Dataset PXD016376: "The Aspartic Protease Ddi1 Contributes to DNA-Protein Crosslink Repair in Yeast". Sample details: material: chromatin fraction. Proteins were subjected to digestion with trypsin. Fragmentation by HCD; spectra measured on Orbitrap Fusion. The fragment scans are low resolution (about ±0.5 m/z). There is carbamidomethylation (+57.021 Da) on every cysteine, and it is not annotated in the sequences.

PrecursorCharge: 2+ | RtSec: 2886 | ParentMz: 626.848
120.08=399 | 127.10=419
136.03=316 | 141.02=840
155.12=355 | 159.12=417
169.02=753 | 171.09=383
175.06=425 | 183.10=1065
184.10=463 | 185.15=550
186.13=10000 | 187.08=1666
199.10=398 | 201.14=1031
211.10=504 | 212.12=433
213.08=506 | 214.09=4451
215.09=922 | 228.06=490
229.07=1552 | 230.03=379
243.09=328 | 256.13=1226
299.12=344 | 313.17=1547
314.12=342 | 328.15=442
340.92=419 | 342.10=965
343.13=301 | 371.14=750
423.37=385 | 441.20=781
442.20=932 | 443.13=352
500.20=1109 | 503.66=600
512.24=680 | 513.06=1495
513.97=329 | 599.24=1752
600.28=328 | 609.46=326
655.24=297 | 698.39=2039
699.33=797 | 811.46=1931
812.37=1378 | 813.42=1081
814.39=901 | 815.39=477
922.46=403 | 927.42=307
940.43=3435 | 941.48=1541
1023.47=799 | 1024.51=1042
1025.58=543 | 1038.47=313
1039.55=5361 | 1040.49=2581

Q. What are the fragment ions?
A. 155.12 is y(1); 256.13 is y(2); 371.14 is y(3); 500.20 is y(4); 599.24 is y(5); 698.39 is y(6); 811.46 is y(7); 940.43 is y(8); 1039.55 is y(9); 214.09 is b(2); 313.17 is b(3); 442.20 is b(4); 922.46 is y(8)-H2O; 186.13 is a(2); 443.13 is b(4) isotope; 600.28 is y(5) isotope; 699.33 is y(6) isotope; 941.48 is y(8) isotope; 1040.49 is y(9) isotope

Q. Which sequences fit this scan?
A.
1. NVVEIVVEDTK[+8.0142]	very high

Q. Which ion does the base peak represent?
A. m/z 186.13, ion a(2), the first 2 residues (NV), charge 1+, minus CO.